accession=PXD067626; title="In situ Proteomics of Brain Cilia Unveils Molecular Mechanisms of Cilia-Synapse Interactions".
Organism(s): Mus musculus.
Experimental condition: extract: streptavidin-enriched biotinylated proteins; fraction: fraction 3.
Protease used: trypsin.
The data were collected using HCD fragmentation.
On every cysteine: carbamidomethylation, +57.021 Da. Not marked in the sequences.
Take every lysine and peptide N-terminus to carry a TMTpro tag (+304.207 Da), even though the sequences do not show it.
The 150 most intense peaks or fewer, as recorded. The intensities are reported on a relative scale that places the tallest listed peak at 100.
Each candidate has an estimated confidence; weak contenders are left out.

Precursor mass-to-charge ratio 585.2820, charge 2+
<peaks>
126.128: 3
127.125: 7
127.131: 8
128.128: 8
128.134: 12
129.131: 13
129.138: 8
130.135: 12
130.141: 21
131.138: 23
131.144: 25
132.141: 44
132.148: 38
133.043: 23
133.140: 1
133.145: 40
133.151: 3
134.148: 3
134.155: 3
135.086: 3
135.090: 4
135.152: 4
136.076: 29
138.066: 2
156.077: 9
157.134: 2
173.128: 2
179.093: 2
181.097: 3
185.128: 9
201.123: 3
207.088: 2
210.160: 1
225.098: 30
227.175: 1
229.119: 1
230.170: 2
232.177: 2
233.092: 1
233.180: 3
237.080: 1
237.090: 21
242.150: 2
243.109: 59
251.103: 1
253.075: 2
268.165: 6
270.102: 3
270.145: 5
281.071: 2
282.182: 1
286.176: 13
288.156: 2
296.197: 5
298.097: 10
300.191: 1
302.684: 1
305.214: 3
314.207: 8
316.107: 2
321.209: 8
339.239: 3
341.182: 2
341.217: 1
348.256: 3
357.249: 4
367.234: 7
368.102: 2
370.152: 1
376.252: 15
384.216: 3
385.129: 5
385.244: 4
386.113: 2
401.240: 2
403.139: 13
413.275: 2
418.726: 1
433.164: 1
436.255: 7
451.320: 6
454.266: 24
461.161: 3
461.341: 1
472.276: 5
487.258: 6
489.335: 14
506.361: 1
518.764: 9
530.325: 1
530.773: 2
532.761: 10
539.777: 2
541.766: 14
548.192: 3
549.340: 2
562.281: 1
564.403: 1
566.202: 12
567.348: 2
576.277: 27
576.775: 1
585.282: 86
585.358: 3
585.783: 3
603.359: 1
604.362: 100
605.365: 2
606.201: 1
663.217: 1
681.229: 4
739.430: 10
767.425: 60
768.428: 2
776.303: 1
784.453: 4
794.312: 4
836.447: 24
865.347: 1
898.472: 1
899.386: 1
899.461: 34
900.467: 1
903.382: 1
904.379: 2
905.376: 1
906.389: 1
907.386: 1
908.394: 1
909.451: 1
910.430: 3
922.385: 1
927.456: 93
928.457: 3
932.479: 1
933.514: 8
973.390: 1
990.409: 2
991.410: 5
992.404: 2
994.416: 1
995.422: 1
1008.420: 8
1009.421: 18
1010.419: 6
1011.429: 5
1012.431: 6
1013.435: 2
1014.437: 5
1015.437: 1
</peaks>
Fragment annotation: 243.11 [y2], 403.14 [y3], 566.20 [y4], 681.23 [y5], 794.31 [y6], 376.25 [b1], 489.34 [b2], 604.36 [b3], 767.43 [b4], 927.46 [b5], 532.76 [b6^2+], 225.10 [y2-18], 385.13 [y3-18], 548.19 [y4-18], 663.22 [y5-18], 776.30 [y6-18], 909.45 [b5-18], 348.26 [a1], 461.34 [a2], 739.43 [a4], 899.46 [a5], 576.28 [parent-18^2+], 585.28 [parent^2+], 201.12 [int. LD-28], 229.12 [int. LD], 270.10 [int. CH-28], 298.10 [int. CH], 461.16 [int. YCH], 133.04 [immonium C(cam)], 136.08 [immonium Y], 305.21 [cleaved tag], 126.13 [reporter ion], 127.13 [reporter ion], 127.13 [reporter ion], 128.13 [reporter ion], 128.13 [reporter ion], 129.13 [reporter ion], 129.14 [reporter ion], 130.14 [reporter ion], 130.14 [reporter ion], 131.14 [reporter ion], 131.14 [reporter ion], 132.14 [reporter ion], 132.15 [reporter ion], 133.14 [reporter ion], 133.15 [reporter ion], 133.15 [reporter ion], 134.15 [reporter ion], 134.16 [reporter ion], 135.15 [reporter ion], 576.78 [parent-18^2+ 13C], 585.78 [parent^2+ 13C], 605.37 [b3 13C], 768.43 [b4 13C], 900.47 [a5 13C], 928.46 [b5 13C]
Leading candidate: ALDYCHS
Confidence in the match: very strong
Modifications: only the fixed ones | Molecular formula: C44[13C]7H77N11[15N]2O16S | Precursor error: -1.1 ppm | Cleavages seen: 6 of 6 | Specificity: one end was not made by the enzyme